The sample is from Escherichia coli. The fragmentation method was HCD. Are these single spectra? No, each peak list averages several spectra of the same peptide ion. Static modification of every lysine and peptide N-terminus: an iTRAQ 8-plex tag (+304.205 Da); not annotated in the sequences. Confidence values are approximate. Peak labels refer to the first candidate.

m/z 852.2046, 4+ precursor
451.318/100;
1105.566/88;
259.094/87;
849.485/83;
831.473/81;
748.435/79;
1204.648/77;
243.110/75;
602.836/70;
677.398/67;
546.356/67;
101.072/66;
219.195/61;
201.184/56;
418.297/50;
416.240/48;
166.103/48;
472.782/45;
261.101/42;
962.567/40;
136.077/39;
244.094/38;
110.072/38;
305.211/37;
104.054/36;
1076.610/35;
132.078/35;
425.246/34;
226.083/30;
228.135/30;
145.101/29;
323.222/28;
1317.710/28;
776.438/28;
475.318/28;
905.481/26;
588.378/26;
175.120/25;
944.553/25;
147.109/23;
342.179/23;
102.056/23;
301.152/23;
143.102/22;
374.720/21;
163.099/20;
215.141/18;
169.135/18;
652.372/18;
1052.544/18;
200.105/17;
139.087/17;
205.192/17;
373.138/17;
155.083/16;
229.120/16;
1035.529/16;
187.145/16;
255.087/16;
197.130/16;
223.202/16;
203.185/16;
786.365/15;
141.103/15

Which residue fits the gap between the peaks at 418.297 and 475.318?
The spacing of 57.021 matches glycine (G), whose residue mass is 57.021.

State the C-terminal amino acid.
Lysine, symbol K.

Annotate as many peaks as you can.
y1 = 451.32, y2 = 588.38, y4 = 776.44, y5 = 905.48, y7 = 1105.57, y9 = 1317.71, b1 = 418.30, b2 = 475.32, b3 = 546.36, b4 = 677.40, b5 = 748.44, b6 = 849.49, b7 = 962.57, b8 = 1076.61, b6-H2O = 831.47, b7-H2O = 944.55, internal-TI-CO = 187.15, internal-TI-H2O = 197.13, internal-AQ = 200.11, internal-TI = 215.14, internal-IN = 228.14, internal-ID = 229.12, internal-NQ = 243.11, internal-DQ = 244.09, internal-EE = 259.09, internal-TAQ = 301.15, internal-NQV = 342.18, internal-DQE = 373.14, imm. Q = 101.07, imm. E = 102.06, imm. M = 104.05, imm. H = 110.07, tag ion = 305.21

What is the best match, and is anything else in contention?
LGAMATINQVIDQETAQLVAEEMGHK
Confidence: 99%